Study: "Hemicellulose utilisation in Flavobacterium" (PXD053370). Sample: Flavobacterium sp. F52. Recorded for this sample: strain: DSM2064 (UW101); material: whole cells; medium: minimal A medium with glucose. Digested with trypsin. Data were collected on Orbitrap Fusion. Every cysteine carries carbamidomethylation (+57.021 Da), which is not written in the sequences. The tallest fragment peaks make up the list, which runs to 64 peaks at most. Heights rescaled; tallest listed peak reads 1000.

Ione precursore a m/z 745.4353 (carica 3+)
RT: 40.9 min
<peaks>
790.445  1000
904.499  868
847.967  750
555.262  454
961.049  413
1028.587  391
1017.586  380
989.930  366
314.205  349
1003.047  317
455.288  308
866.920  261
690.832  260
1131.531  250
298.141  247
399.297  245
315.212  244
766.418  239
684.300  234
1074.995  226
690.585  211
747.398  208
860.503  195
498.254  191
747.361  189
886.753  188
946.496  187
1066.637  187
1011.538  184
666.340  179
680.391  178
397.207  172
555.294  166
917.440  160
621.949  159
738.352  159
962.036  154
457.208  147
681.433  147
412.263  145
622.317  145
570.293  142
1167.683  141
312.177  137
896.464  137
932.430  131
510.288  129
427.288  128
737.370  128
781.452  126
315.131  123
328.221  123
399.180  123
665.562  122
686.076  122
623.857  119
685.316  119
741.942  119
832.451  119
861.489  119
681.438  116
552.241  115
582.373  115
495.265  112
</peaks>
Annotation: b3 314.21 | a4 399.30 | y3 412.26 | b4 427.29 | int(LDPM) 457.21 | y5 582.37 | y6 681.44 | y15-H2O 2+ 781.45 | y15 2+ 790.45 | y16 2+ 847.97 | y17 2+ 904.50 | y18 2+ 961.05 | y19 2+ 1017.59 | y10 1066.64 | y11 1167.68
Peptide matches: {"TVLLLDPMLATGQSIVAVHKK": "99%"}
Molecular formula: C101H176N26O28S; Calculated monoisotopic mass: 2233.2868 Da; Precursor mass error: -1.2 ppm; Share of listed intensity explained: 36%; Backbone bonds with an ion: 10 of 20; Neutral mass: 2233.284 Da; Stretches of unproven order: T1-V2, P7-A10, G12-I15, A17-V18, H19-K21